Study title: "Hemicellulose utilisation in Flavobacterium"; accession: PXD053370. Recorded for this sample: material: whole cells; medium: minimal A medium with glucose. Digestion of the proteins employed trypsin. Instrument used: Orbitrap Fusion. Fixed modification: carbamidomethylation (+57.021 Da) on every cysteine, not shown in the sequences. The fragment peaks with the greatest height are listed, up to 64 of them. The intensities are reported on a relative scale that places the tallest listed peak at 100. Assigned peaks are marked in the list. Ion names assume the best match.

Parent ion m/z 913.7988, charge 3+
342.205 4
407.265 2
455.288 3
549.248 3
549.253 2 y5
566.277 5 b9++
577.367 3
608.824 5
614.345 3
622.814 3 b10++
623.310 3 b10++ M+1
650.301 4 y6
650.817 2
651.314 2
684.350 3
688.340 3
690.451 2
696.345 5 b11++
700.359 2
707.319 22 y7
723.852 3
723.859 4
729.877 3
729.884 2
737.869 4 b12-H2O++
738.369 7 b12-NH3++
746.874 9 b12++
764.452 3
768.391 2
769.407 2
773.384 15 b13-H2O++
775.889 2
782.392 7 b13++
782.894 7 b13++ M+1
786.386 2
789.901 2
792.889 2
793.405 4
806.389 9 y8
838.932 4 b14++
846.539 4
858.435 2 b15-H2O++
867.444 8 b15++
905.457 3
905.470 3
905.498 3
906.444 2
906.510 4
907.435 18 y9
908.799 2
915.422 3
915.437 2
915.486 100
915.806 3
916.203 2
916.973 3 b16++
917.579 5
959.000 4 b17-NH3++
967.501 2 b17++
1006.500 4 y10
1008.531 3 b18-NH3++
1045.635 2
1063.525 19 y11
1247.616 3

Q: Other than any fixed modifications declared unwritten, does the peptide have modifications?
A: None to report.

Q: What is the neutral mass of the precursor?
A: 2738.375 Da, which is the difference m/z − 1.00728 multiplied by 3.

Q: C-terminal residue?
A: That is lysine (K).

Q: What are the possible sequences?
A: VFENEEIRNIFTALGVTVGTAEDSK
Chance of being right: 0.99
Close rivals: none in contention

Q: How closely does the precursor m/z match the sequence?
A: Against the calculated m/z of 913.7994, the error is -0.6 ppm.

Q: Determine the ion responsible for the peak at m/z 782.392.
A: The peak at m/z 782.392 is assigned to b13++, which represents the first 13 residues (VFENEEIRNIFTA), charge 2+.

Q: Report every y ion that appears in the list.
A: y5, y6, y7, y8, y9, y10 and y11.